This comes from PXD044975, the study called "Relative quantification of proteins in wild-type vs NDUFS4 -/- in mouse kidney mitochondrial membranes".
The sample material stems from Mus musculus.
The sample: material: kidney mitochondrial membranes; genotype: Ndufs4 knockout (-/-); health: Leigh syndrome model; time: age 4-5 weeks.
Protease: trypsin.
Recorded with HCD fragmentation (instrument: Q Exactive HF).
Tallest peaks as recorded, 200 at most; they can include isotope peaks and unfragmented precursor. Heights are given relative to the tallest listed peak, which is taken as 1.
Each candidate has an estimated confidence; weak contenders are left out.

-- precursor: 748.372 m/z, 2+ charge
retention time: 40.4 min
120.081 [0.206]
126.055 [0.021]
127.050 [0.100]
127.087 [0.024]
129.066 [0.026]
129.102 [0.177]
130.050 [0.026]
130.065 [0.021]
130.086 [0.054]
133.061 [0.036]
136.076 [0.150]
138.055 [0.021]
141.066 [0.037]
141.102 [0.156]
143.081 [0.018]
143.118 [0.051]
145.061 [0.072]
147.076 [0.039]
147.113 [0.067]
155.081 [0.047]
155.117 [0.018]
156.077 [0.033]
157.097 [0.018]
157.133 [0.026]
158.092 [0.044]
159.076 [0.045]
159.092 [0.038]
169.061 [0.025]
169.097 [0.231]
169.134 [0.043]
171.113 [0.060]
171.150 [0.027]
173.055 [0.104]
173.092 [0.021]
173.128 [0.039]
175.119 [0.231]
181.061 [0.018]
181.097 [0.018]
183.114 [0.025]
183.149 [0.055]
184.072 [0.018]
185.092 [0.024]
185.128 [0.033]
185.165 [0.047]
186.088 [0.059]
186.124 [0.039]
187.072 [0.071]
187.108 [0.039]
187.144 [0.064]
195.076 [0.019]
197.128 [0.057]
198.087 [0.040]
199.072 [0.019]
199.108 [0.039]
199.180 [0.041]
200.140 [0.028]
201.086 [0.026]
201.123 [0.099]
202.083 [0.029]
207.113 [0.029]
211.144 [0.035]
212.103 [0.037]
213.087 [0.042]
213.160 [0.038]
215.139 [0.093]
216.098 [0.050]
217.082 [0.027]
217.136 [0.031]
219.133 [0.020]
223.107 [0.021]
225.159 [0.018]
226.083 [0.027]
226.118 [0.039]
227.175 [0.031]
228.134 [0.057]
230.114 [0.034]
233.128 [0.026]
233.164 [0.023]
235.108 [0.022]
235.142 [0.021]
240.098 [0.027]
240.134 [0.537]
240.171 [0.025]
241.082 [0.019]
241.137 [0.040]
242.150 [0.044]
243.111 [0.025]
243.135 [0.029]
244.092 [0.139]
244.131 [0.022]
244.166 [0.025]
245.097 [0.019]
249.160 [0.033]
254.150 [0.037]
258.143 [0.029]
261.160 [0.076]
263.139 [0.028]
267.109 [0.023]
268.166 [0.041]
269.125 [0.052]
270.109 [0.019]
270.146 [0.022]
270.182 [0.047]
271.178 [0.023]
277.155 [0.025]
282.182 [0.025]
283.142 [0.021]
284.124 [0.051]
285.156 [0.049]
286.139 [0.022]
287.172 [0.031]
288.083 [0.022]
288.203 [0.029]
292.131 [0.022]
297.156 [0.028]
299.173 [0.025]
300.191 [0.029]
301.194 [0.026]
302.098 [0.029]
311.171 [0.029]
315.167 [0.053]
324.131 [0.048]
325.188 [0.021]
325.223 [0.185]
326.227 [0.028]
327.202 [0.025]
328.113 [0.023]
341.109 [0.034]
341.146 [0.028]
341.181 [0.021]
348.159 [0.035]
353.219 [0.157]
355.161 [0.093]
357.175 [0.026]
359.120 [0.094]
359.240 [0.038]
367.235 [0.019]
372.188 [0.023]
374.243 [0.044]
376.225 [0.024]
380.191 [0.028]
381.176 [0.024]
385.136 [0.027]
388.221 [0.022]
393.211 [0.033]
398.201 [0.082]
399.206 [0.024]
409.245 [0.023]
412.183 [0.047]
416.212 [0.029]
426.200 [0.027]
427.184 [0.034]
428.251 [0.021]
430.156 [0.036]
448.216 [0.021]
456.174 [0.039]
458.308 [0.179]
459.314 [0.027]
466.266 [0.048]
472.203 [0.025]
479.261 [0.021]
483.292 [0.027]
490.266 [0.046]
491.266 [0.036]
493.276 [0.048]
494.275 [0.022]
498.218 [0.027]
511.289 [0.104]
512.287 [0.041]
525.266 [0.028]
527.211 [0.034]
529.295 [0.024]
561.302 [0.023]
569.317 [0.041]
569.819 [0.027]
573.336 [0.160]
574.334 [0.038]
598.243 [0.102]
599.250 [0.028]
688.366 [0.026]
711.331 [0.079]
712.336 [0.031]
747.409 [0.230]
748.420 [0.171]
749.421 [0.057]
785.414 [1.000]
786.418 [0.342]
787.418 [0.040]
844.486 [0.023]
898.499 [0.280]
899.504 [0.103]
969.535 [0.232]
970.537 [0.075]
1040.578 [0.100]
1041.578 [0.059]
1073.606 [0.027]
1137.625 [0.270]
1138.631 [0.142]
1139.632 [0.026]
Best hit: GDADPAALPDDVALR
Match confidence: 0.99
Alternative assignments: none
Elemental formula: C63H102N18O24; Calculated mass: 1494.7314 Da; Intensity explained: 53%; Backbone bonds with an ion: 13 of 14; Protein: Acyl-coenzyme A diphosphatase NUDT19 (Nudt19, P11930); Residues: 92-106; Organism: Mus musculus; Order not shown by the fragments: G1-D2
Fragment annotation:
175.119,y1
288.203,y2
359.240,y3
458.308,y4
573.336,y5
688.366,y6
785.414,y7
393.211,y7 2+
898.499,y8
969.535,y9
1040.578,y10
1137.625,y11
569.317,y11 2+
173.055,b2
244.092,b3
359.120,b4
456.174,b5
527.211,b6
598.243,b7
711.331,b8
158.092,y1-NH3
271.178,y2-NH3
226.083,b3-H2O
341.109,b4-H2O
145.061,a2
216.098,a3
141.102,internal-PA-CO
143.081,internal-AA
143.118,internal-VA-CO
157.133,internal-AL-CO
159.076,internal-DA-CO
169.097,internal-PA
171.113,internal-VA
183.149,internal-LP-CO
185.092,internal-DP-CO
185.128,internal-AL
187.072,internal-DA
211.144,internal-LP
213.087,internal-DP
240.134,internal-PAA
282.182,internal-ALP
284.124,internal-ADP
286.139,internal-DVA
302.098,internal-DAD
328.113,internal-PDD
353.219,internal-PAAL
355.161,internal-ADPA
427.184,internal-PDDV
498.218,internal-PDDVA
241.137,internal-PAA isotope
245.097,b3 isotope
459.314,y4 isotope
569.819,y11 2+ isotope
574.334,y5 isotope
599.250,b7 isotope
712.336,b8 isotope
786.418,y7 isotope
787.418,y7 2nd isotope
899.504,y8 isotope
970.537,y9 isotope
1041.578,y10 isotope
1138.631,y11 isotope
1139.632,y11 2nd isotope